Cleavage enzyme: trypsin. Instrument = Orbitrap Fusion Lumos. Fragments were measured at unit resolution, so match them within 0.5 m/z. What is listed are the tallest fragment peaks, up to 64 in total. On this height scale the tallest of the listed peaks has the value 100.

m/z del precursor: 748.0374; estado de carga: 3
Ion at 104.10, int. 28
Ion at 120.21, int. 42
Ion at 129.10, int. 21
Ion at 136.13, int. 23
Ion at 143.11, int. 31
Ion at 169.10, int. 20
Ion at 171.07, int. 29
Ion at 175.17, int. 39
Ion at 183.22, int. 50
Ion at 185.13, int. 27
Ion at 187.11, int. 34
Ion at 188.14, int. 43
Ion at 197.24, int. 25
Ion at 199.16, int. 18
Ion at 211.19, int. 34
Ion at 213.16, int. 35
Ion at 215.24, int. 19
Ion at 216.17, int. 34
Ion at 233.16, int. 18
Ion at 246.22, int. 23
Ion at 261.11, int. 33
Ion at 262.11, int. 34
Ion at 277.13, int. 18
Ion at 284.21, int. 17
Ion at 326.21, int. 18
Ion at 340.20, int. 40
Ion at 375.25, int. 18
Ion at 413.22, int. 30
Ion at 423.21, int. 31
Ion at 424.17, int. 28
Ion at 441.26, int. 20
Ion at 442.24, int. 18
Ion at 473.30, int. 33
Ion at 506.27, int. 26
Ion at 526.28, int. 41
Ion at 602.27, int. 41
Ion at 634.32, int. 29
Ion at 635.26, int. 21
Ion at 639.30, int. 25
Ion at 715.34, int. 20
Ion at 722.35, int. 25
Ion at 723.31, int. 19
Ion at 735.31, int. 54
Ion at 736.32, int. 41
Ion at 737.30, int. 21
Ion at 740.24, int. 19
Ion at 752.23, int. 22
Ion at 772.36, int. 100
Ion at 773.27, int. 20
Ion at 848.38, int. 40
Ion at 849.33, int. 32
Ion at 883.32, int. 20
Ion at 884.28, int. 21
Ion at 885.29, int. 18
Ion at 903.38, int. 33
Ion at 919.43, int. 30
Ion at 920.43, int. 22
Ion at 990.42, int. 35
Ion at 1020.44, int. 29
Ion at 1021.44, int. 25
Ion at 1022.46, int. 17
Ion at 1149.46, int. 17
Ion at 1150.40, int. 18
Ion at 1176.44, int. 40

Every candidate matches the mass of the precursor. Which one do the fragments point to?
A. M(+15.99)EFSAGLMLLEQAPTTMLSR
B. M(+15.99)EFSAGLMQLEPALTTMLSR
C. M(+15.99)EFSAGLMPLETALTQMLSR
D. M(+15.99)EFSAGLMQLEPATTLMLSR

The answer is M(+15.99)EFSAGLMPLETALTQMLSR, option C. Matched b and y fragment ions: 10 for A, 10 for B, 16 for C and 10 for D.

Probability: 90%
Other contenders: MEFSAGLM(+15.99)PLETALTQMLSR | 5%
Explained peaks, taking the likeliest candidate: 104.10 is M immonium, 120.21 is F immonium, 175.17 is y_1, 188.14 is y_3(2+), 262.11 is y_2, 277.13 is b_2, 375.25 is y_3, 506.27 is y_4, 634.32 is y_5, 639.30 is b_6, 735.31 is y_6, 752.23 is b_7, 848.38 is y_7, 883.32 is b_8, 919.43 is y_8, 920.43 is y_8 iso1, 1020.44 is y_9, 1149.46 is y_10